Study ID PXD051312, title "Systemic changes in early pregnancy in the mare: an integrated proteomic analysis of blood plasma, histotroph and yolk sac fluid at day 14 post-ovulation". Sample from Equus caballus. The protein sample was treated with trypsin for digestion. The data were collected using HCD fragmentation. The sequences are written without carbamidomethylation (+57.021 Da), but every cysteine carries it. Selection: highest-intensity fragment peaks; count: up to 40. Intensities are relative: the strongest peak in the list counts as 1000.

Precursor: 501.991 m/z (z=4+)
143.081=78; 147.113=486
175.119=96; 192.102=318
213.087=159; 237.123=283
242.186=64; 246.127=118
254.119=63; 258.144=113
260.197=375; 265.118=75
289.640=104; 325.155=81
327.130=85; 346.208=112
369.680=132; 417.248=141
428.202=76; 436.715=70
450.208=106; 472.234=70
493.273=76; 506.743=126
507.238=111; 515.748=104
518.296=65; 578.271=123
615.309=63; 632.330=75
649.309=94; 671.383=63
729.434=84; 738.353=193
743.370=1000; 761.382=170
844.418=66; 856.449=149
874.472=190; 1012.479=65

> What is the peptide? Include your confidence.
1) KERNTDQASMPDNTAAQK - 99%

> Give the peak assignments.
y1+ at 147.11, b2+ at 258.14, internal PDN at 327.13, y3+ at 346.21, y4+ at 417.25, b7-NH3++ at 428.20, b7++ at 436.72, b8++ at 472.23, b9-H2O++ at 506.74, b9-NH3++ at 507.24, b9++ at 515.75, y5+ at 518.30, y6-NH3+ at 615.31, y6+ at 632.33, y8+ at 844.42, b9-H2O+ at 1012.48

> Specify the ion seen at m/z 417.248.
The m/z 417.248 peak is y4+, meaning the last 4 residues (AAQK), charge 1+.